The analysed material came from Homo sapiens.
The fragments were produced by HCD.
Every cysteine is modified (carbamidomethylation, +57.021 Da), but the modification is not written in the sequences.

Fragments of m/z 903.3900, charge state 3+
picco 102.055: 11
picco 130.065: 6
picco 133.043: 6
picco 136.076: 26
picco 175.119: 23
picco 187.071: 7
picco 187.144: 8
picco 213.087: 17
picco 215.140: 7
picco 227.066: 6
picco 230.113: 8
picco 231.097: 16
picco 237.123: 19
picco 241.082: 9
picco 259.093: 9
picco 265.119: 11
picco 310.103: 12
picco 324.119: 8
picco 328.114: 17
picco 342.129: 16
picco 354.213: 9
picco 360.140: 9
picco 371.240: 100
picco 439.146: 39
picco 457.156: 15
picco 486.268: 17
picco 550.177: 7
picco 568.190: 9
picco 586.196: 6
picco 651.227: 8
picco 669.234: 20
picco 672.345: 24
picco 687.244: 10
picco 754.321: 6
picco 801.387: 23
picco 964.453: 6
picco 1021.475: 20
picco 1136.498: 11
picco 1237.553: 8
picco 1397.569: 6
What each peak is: [(102.055, "imm(E)"), (133.043, "imm(C(cam))"), (136.076, "imm(Y)"), (175.119, "y1"), (187.144, "int(TI-CO)"), (213.087, "int(DP)"), (215.140, "int(TI)"), (227.066, "b2-NH3"), (230.113, "int(TQ)"), (231.097, "int(TE)"), (237.123, "int(TY-CO)"), (241.082, "int(EE-H2O)"), (259.093, "int(EE)"), (265.119, "int(TY)"), (328.114, "b3-NH3"), (342.129, "int(TEE-H2O)"), (354.213, "y3-NH3"), (360.140, "int(TEE)"), (371.240, "y3"), (457.156, "b4-NH3"), (486.268, "y4"), (586.196, "b5-NH3"), (672.345, "y5"), (687.244, "b6-NH3"), (754.321, "y12-H2O 2+"), (801.387, "y6"), (964.453, "y7"), (1021.475, "y8"), (1136.498, "y9"), (1237.553, "y10"), (1397.569, "y11")]
Top candidate: QDTEETITYTQCTDGYEWDPVR at M+1 0.90
Modified residues: only the fixed ones | Elemental formula: C115H167N29O45S | Monoisotopic mass: 2706.1392 Da | Bond coverage: 10 of 21 | Species: Homo sapiens | Neutral mass: 2707.148 Da (M+1 peak)